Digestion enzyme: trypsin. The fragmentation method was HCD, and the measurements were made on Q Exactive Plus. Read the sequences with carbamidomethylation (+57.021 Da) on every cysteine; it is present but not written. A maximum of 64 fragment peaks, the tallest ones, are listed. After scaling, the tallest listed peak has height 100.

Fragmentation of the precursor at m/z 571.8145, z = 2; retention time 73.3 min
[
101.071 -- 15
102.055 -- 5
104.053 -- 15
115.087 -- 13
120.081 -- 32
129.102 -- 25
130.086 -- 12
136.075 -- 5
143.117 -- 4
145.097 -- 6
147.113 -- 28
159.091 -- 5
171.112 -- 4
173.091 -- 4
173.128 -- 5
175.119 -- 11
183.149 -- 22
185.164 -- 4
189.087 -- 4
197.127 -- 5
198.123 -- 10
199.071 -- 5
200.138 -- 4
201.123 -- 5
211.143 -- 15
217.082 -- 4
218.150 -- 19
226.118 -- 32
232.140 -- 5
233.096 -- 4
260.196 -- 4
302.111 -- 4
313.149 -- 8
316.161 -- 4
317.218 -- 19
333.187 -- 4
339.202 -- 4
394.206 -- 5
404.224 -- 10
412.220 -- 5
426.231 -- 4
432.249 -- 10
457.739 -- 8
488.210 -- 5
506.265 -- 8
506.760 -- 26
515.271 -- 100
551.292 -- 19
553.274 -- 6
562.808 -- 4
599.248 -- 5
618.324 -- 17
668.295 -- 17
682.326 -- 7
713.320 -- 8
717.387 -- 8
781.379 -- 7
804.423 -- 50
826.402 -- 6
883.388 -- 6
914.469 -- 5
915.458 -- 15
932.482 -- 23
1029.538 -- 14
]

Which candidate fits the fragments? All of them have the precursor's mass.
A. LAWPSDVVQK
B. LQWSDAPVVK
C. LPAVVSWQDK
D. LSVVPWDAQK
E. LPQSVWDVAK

It's E: LPQSVWDVAK. Matched b and y ions by option: 3 for A, 3 for B, 5 for C, 4 for D and 14 for E.

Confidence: 99%
Marked peaks: Imm-Q = 101.071; y1-H2O = 129.102; y1-NH3 = 130.086; VA-CO internal = 143.117; y1 = 147.113; Imm-W = 159.091; VA internal = 171.112; a2 = 183.149; PQ-CO internal = 198.123; y2-H2O = 200.138; y2-NH3 = 201.123; b2 = 211.143; y2 = 218.150; PQ internal = 226.118; WD internal = 302.111; PQS internal = 313.149; y3 = 317.218; b3 = 339.202; y7-NH3++ = 394.206; PQSV internal = 412.220; b4 = 426.231; y4 = 432.249; y8-H2O++ = 457.739; SVWD internal = 488.210; y9-H2O++ = 506.265; y9-NH3++ = 506.760; y9++ = 515.271; parent-H2O++ = 562.808; y5 = 618.324; PQSVWD internal = 713.320; y6 = 717.387; y7 = 804.423; b7 = 826.402; y8-H2O = 914.469; y8-NH3 = 915.458; y8 = 932.482; y9 = 1029.538